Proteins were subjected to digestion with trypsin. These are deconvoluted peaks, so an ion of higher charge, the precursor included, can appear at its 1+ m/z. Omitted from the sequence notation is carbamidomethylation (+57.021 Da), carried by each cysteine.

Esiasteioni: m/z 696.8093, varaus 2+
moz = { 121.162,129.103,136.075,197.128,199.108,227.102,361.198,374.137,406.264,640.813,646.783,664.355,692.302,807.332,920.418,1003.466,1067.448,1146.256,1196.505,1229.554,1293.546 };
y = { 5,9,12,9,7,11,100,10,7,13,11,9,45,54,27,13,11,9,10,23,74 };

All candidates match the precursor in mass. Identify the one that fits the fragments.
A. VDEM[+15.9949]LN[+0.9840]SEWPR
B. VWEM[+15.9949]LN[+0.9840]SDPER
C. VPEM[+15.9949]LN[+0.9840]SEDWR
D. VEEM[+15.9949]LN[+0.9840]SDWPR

The answer is C. For the b and y ions, the match counts are 1 for A, 1 for B, 8 for C and 1 for D.

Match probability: 0.99
Identified fragments: y2+ (361.198) | y5+ (692.302) | y6+ (807.332) | y7+ (920.418) | y8+ (1067.448) | y9+ (1196.505) | y10+ (1293.546) | b2+ (197.128) | y10-CH4SO+ (1229.554) | PE-CO internal (199.108) | PE internal (227.102) | PEM[+15.9949] internal (374.137)